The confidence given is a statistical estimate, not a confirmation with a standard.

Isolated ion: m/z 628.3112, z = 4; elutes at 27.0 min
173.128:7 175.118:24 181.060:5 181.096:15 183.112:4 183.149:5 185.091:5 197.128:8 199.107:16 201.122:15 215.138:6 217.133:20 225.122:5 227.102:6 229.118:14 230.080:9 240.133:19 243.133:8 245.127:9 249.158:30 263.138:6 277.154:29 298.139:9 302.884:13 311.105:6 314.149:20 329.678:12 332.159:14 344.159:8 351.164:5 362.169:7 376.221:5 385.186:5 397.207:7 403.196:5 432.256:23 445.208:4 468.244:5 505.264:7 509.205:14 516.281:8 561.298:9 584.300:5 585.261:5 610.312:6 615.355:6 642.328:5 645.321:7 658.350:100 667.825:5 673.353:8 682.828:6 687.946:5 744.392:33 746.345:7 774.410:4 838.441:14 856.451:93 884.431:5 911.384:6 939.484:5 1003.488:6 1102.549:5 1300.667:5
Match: LYVEPAAPFSAPTYM(ox)PTPEAVSR [secure, 99%]
Modified residues: oxidation on M15; Calculated mass: 2509.2199 Da; Intensity explained: 76%; Backbone bonds with an ion: 12 of 22; Source protein: Titin (Ttn, A2ASS6); Protein's organism: Mus musculus; Precursor neutral mass: 2509.216 Da
Explained peaks: y1 175.118, int PT-H2O 181.096, int PT 199.107, int VE-CO 201.122, int EP 227.102, int VE 229.118, int PAA 240.133, y2-NH3 245.127, a2 249.158, int YV 263.138, b2 277.154, int EPA 298.139, int YM(ox) 311.105, int PFS-H2O 314.149, y6++ 329.678, int PFS 332.159, int PTY-H2O 344.159, int PTY 362.169, b3 376.221, int VEPA 397.207, int APFS 403.196, y4 432.256, b4 505.264, int PTYM(ox) 509.205, y5 561.298, y6 658.350, b6 673.353, y12++ 682.828, b7 744.392, y8-H2O 838.441, y8 856.451, y9-CH4SO 939.484, y9 1003.488, y10-CH4SO 1102.549

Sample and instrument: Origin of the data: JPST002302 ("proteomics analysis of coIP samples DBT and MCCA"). The sample material stems from Mus musculus. Protein cleavage by trypsin. Fragment spectra were generated by HCD and measured on Q Exactive.